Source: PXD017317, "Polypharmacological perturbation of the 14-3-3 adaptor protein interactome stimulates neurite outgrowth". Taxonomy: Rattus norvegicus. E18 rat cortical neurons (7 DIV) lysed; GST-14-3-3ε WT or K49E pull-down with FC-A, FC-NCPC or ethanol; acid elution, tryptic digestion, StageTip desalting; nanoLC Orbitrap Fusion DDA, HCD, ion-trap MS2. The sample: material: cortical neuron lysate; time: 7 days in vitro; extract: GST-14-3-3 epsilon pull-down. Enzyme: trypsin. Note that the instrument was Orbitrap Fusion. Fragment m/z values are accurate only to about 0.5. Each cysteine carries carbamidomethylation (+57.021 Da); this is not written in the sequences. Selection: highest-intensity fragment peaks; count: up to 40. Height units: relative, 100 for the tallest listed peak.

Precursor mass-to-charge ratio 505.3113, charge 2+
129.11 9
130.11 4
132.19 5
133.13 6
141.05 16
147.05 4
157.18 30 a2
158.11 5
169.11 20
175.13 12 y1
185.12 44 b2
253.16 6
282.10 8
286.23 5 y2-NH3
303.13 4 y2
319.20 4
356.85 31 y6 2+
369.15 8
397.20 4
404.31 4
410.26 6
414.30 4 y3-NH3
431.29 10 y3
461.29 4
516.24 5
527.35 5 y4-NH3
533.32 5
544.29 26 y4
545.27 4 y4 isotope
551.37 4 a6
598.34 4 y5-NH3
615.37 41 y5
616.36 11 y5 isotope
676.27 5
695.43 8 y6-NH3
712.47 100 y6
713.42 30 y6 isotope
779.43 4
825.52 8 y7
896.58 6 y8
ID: LALPALQQR, probability 99%
Modified residues: none
Elemental formula: C45H80N14O12
Error: +0.0 ppm
Share of listed intensity explained: 74%
Backbone bonds with an ion: 8 of 8
Protein match: Histone deacetylase 4 (Hdac4, Q99P99)
Protein positions: 375-383
Observed mass: 1008.608 Da
Stretches of unproven order: none